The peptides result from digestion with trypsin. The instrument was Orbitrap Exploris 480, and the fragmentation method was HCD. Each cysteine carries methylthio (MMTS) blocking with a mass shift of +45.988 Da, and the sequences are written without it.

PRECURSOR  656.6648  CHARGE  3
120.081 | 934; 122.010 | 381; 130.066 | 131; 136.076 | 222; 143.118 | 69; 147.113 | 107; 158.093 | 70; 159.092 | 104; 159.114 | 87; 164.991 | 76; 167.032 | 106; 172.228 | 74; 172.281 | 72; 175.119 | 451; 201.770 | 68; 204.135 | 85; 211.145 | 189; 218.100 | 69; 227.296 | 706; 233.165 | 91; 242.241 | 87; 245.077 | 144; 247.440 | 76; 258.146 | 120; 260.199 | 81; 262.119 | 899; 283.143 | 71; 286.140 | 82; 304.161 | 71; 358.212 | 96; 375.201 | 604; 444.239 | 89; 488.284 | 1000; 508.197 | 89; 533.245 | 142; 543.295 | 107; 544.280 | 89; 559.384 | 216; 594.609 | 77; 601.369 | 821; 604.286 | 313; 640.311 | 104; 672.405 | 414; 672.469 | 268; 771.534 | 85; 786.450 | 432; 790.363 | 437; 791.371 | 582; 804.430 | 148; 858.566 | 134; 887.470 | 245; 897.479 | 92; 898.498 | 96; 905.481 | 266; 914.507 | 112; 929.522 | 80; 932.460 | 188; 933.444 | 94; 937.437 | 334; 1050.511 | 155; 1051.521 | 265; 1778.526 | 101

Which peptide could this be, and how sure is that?
1. IPLFGEFTCQNAILAER (confidence 0.99)

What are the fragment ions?
Imm-F (120.081); y1-NH3 (158.093); y1 (175.119); b2 (211.145); y2 (304.161); internal PLF (358.212); y3 (375.201); y4 (488.284); internal PLFGE (544.280); y5 (601.369); y6 (672.405); y7 (786.450); b7 (804.430); b8-H2O (887.470); y8-NH3 (897.479); b8 (905.481); y8 (914.507)

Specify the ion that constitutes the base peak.
Assignment for m/z 488.284: y4, i.e. the last 4 residues (LAER), charge 1+.

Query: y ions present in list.
y1, y2, y3, y4, y5, y6, y7 and y8.

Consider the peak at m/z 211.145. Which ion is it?
The ion b2 accounts for m/z 211.145: the first 2 residues (IP), charge 1+.

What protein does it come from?
(thale cress) hypothetical protein (At1g52510, A0A178W824), residues 248 to 264 (other genes whose proteins hold it: 2).